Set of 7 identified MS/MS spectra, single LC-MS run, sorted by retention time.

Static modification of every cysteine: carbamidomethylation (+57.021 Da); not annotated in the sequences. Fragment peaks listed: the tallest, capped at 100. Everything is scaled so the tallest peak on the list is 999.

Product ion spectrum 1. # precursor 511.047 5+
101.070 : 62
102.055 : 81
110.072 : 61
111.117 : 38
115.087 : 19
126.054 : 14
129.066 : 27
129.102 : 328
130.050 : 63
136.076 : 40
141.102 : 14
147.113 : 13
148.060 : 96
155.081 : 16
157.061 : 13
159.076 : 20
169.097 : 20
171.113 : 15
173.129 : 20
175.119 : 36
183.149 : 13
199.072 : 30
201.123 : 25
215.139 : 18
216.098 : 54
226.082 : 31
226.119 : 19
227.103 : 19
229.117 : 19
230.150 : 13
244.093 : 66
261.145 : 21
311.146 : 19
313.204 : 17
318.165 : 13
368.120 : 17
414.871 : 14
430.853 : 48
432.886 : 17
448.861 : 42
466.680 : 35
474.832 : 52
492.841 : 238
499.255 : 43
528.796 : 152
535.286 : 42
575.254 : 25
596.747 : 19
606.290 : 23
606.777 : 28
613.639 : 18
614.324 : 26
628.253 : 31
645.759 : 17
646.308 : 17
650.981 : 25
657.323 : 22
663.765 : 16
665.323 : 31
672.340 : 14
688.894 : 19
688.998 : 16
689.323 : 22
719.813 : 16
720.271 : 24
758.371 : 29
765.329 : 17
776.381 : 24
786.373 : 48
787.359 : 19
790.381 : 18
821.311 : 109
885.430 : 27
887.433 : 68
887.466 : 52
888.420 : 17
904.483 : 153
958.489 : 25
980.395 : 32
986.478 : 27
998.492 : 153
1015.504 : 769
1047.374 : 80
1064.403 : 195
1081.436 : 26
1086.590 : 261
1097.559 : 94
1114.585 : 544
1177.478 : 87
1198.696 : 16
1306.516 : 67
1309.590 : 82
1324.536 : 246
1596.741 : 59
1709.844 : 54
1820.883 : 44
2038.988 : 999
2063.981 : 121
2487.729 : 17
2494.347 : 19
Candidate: KTVETRDGQVINETSQHHDDLE - 0.99
Modified residues: none
Matched intensity: 39%
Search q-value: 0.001
Fragment assignments:
m/z 101.070: immonium Q
m/z 102.055: immonium E
m/z 110.072: immonium H
m/z 130.050: y1-H2O
m/z 148.060: y1
m/z 230.150: b2
m/z 261.145: y2
m/z 368.120: int. HDD
m/z 499.255: b9-H2O++
m/z 596.747: y10-H2O++
m/z 628.253: y5
m/z 765.329: y6
m/z 885.430: b16-NH3++
m/z 887.466: b8
m/z 980.395: y8
m/z 998.492: b9-NH3
m/z 1015.504: b9
m/z 1081.436: y9
m/z 1086.590: a10
m/z 1097.559: b10-NH3
m/z 1114.585: b10
m/z 1306.516: y11-H2O
m/z 1324.536: y11

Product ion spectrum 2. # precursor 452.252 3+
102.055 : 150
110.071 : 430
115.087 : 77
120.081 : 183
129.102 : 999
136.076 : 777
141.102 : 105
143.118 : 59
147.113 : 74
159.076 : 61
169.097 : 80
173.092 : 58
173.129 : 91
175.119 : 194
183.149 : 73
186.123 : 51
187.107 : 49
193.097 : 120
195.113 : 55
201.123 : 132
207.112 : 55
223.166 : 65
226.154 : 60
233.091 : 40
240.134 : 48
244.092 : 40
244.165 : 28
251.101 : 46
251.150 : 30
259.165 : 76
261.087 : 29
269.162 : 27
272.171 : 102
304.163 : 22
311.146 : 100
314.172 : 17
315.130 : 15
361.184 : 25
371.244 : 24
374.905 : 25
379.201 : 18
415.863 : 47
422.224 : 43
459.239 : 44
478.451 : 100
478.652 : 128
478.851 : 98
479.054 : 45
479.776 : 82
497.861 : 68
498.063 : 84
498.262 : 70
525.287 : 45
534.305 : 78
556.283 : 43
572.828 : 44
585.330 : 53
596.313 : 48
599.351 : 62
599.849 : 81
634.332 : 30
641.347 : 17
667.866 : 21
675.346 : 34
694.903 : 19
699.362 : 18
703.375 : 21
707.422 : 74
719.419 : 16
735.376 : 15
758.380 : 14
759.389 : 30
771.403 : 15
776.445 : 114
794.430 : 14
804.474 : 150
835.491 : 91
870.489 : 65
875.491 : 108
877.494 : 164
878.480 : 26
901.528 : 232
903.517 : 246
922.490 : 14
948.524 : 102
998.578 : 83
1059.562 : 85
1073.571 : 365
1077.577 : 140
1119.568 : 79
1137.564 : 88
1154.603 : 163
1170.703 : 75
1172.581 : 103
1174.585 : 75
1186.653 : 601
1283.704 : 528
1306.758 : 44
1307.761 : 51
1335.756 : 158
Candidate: APIDRVGQTIER - 0.90
Modified residues: none
Matched intensity: 21%
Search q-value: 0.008
Fragment assignments:
m/z 102.055: immonium E
m/z 141.102: a2
m/z 169.097: b2
m/z 175.119: y1
m/z 304.163: y2
m/z 379.201: b4-H2O
m/z 479.776: y8++
m/z 703.375: y6
m/z 1073.571: y9
m/z 1186.653: y10
m/z 1283.704: y11

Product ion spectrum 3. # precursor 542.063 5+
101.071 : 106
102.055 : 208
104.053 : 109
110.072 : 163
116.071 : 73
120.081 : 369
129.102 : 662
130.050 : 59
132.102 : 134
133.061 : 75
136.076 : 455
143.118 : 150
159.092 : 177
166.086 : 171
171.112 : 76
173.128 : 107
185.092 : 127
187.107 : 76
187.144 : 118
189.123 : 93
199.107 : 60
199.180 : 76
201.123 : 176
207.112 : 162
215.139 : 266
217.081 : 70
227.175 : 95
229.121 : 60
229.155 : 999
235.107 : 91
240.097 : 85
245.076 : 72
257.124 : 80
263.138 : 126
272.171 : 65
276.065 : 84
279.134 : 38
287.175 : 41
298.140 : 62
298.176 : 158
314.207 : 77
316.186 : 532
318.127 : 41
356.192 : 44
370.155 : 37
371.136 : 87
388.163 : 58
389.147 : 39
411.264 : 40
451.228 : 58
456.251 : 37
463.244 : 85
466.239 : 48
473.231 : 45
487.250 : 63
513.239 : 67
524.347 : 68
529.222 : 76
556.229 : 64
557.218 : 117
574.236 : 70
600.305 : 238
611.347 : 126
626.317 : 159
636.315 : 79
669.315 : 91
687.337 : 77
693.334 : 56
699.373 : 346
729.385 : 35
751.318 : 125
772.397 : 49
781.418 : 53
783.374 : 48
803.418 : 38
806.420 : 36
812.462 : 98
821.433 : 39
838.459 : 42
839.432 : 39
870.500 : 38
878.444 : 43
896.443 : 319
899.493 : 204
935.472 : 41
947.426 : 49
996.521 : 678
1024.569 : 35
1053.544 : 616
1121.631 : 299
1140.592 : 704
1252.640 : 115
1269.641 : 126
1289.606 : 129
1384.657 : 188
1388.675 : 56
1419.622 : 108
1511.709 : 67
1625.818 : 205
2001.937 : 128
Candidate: QQMWISKQEYDESGPSIVHRKC - 0.99
Modified residues: only the fixed ones
Matched intensity: 42%
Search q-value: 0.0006
Fragment assignments:
m/z 101.071: a1
m/z 102.055: immonium E
m/z 104.053: immonium M
m/z 110.072: immonium H
m/z 136.076: immonium Y
m/z 159.092: immonium W
m/z 240.097: b2-NH3
m/z 257.124: b2
m/z 298.176: int. PSI
m/z 370.155: b3-H2O
m/z 371.136: b3-NH3
m/z 388.163: b3
m/z 463.244: y3
m/z 556.229: b4-H2O
m/z 557.218: b4-NH3
m/z 574.236: b4
m/z 600.305: y4
m/z 626.317: y11-H2O++
m/z 669.315: b5-H2O
m/z 687.337: b5
m/z 699.373: y5
m/z 812.462: y6
m/z 899.493: y7
m/z 996.521: y8
m/z 1053.544: y9
m/z 1140.592: y10
m/z 1269.641: y11
m/z 1289.606: y21++
m/z 1384.657: y12
m/z 1419.622: b11-H2O
m/z 2001.937: y17-H2O

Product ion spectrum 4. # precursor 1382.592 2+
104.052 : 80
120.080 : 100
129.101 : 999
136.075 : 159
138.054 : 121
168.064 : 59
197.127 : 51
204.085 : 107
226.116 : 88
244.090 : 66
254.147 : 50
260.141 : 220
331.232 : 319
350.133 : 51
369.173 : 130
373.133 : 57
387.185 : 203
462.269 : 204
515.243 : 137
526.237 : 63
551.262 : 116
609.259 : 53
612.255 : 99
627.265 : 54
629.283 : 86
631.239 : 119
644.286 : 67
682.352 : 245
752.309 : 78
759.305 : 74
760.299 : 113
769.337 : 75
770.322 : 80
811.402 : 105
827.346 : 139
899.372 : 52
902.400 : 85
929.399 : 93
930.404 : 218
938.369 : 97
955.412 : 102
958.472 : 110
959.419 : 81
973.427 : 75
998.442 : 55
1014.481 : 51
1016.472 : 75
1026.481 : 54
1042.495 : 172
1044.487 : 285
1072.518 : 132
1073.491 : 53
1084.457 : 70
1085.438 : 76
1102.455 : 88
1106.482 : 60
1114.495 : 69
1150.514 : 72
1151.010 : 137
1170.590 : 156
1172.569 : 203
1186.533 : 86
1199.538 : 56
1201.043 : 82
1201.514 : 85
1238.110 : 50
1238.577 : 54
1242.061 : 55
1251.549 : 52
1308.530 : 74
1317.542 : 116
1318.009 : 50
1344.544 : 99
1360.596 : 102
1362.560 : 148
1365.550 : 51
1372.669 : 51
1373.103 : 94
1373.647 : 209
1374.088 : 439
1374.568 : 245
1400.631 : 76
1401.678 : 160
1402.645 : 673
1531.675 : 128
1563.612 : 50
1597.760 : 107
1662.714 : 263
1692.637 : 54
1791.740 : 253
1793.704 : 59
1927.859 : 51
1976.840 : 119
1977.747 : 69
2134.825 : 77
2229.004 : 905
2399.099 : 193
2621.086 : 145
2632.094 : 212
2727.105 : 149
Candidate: [+42.0106]-TKDQNGTWEMESNENFEGYMKAL - 0.99
Modified residues: acetylation on the N-terminus
Matched intensity: 38%
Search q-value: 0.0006
Fragment assignments:
m/z 104.052: immonium M
m/z 120.080: immonium F
m/z 136.075: immonium Y
m/z 254.147: b2-H2O
m/z 331.232: y3
m/z 350.133: int. EGY
m/z 369.173: b3-H2O
m/z 387.185: b3
m/z 462.269: y4
m/z 515.243: b4
m/z 612.255: b5-NH3
m/z 629.283: b5
m/z 682.352: y6
m/z 769.337: b7-H2O
m/z 770.322: b7-NH3
m/z 811.402: y7
m/z 955.412: b8-H2O
m/z 958.472: y8
m/z 973.427: b8
m/z 1072.518: y9
m/z 1084.457: b9-H2O
m/z 1085.438: b9-NH3
m/z 1102.455: b9
m/z 1308.530: b22-NH3++
m/z 1344.544: b11-H2O
m/z 1362.560: b11
m/z 1374.088: precursor-NH3++
m/z 1402.645: y12
m/z 1531.675: y13
m/z 1563.612: b13
m/z 1662.714: y14
m/z 1692.637: b14
m/z 1791.740: y15
m/z 2621.086: y22

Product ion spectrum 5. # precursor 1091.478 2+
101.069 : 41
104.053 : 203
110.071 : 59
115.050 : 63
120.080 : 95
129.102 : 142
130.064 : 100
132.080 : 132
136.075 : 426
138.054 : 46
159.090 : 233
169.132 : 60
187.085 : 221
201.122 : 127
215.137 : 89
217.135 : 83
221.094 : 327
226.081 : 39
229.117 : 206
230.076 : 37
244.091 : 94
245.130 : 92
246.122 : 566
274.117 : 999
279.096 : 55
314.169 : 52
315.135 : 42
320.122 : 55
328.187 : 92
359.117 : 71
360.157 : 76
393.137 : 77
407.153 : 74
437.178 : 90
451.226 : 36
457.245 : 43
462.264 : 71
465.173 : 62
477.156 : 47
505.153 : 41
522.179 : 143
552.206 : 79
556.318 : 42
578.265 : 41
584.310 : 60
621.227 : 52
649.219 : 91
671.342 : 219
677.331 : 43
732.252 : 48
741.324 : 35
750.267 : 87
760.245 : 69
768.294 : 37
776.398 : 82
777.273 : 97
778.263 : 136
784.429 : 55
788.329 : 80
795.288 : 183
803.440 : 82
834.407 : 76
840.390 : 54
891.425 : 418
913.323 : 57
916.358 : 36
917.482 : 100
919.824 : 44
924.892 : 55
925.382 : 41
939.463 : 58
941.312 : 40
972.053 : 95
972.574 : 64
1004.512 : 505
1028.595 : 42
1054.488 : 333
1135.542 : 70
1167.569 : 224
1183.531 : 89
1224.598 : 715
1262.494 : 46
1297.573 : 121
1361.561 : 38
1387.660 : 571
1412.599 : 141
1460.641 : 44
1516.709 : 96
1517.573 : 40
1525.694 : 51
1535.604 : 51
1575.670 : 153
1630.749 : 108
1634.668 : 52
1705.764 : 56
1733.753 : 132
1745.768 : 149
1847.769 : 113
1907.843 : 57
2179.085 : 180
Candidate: SWYDNEYGYSNRVVDLMA - 0.99
Modified residues: none
Matched intensity: 61%
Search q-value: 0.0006
Fragment assignments:
m/z 104.053: immonium M
m/z 136.075: immonium Y
m/z 159.090: immonium W
m/z 201.122: int. DL-CO
m/z 217.135: int. LM-CO
m/z 221.094: y2
m/z 226.081: int. NE-H2O
m/z 229.117: int. DL
m/z 230.076: int. DN
m/z 244.091: int. NE
m/z 245.130: int. LM
m/z 246.122: a2
m/z 274.117: b2
m/z 279.096: int. YD
m/z 314.169: int. VVD
m/z 328.187: int. VDL
m/z 359.117: int. DNE
m/z 360.157: int. DLM
m/z 393.137: int. YDN
m/z 407.153: int. NEY
m/z 437.178: b3
m/z 465.173: int. WYD
m/z 522.179: int. YDNE
m/z 552.206: b4
m/z 649.219: b5-NH3
m/z 777.273: b6-H2O
m/z 778.263: b6-NH3
m/z 795.288: b6
m/z 803.440: y7
m/z 917.482: y8
m/z 924.892: b15++
m/z 1004.512: y9
m/z 1167.569: y10
m/z 1224.598: y11
m/z 1387.660: y12
m/z 1516.709: y13
m/z 1535.604: b12
m/z 1630.749: y14
m/z 1634.668: b13
m/z 1733.753: b14
m/z 1745.768: y15

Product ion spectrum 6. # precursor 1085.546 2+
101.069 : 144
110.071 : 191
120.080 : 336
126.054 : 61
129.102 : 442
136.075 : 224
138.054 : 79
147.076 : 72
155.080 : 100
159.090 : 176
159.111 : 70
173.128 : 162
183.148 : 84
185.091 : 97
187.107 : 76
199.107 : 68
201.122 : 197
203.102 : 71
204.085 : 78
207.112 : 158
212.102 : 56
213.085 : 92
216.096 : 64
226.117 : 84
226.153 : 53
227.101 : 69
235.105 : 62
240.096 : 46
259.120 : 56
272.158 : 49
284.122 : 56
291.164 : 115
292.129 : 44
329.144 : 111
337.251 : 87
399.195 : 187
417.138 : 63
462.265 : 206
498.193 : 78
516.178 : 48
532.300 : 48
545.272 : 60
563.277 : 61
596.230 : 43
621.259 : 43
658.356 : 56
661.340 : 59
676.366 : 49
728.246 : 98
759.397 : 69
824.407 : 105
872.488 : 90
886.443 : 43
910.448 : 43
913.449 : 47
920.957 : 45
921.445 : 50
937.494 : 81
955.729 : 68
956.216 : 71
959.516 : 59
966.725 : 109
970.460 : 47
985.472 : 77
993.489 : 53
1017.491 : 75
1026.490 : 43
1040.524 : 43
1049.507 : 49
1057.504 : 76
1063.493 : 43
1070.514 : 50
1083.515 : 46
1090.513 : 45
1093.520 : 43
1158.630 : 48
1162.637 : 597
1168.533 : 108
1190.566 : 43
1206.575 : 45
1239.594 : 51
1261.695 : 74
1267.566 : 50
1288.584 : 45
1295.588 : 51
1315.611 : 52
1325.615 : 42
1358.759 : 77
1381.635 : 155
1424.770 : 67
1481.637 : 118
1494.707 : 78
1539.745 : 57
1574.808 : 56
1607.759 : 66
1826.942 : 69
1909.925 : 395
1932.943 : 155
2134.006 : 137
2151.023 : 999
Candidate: SLAQYLINVRLSSETGGMGSS - 0.90
Modified residues: none
Matched intensity: 16%
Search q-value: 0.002
Fragment assignments:
m/z 101.069: immonium Q
m/z 136.075: immonium Y
m/z 173.128: a2
m/z 201.122: b2
m/z 272.158: b3
m/z 545.272: b5-H2O
m/z 563.277: b5
m/z 596.230: y7
m/z 658.356: b6-H2O
m/z 676.366: b6
m/z 886.443: b8-NH3
m/z 985.472: y19++
m/z 1168.533: y12
m/z 1267.566: y13
m/z 1358.759: b12
m/z 1381.635: y14
m/z 1494.707: y15

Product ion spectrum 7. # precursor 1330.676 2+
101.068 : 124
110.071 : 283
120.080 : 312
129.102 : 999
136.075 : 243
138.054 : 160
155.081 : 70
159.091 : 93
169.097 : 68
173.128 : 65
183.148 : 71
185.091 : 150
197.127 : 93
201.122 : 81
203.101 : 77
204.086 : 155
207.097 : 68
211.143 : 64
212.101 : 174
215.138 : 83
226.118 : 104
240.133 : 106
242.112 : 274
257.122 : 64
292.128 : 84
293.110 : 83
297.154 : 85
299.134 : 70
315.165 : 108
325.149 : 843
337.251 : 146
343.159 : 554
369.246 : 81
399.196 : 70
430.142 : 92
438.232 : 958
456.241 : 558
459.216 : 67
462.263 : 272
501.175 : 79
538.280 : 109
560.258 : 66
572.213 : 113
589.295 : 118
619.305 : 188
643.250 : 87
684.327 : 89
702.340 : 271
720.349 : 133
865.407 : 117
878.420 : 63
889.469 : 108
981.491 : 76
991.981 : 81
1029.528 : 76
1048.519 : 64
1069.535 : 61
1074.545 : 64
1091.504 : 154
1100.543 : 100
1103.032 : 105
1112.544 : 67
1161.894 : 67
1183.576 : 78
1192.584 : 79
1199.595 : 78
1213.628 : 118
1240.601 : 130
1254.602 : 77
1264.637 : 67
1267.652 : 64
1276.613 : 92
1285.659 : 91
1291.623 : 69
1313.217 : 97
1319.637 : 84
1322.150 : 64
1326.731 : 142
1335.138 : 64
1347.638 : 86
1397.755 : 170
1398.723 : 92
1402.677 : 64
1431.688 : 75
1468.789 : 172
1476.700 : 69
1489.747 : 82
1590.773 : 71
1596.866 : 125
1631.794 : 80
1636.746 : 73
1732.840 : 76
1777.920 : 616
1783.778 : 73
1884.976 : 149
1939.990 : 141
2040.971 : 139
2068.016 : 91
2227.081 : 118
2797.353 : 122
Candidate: [+42.0106]-AAGTLYTYPENWRAFKALIAAQY - 0.90
Modified residues: acetylation on the N-terminus
Matched intensity: 45%
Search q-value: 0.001
Fragment assignments:
m/z 101.068: immonium Q
m/z 120.080: immonium F
m/z 136.075: immonium Y
m/z 159.091: immonium W
m/z 185.091: b2
m/z 197.127: int. TL-H2O
m/z 215.138: int. TL
m/z 242.112: b3
m/z 292.128: y2-H2O
m/z 293.110: y2-NH3
m/z 315.165: a4
m/z 325.149: b4-H2O
m/z 343.159: b4
m/z 369.246: int. ALIA
m/z 438.232: b5-H2O
m/z 456.241: b5
m/z 619.305: b6
m/z 702.340: b7-H2O
m/z 720.349: b7
m/z 865.407: b8-H2O
m/z 889.469: y15++
m/z 991.981: b17++
m/z 1048.519: b18++
m/z 1091.504: b10-H2O
m/z 1103.032: y18++
m/z 1322.150: precursor-NH3++
m/z 1636.746: b14
m/z 1777.920: y15

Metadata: The sample was prepared from Mus musculus. Peptidomics of mouse enteroendocrine cells (FACS-purified NeuroD1/YFP-positive cells), gastrointestinal tissue and primary intestinal culture supernatants to identify novel gut-derived peptides. Designs include regional comparison along the gut, basal versus forskolin/IBMX/glucose-stimulated secretion, and lean versus high fat diet-fed mice. Selected candidate peptides were then tested in vivo for effects on glucose tolerance. Keep in mind that nobody digested this sample with a protease before measuring it. The mass spectrometer used for acquisition was Q Exactive.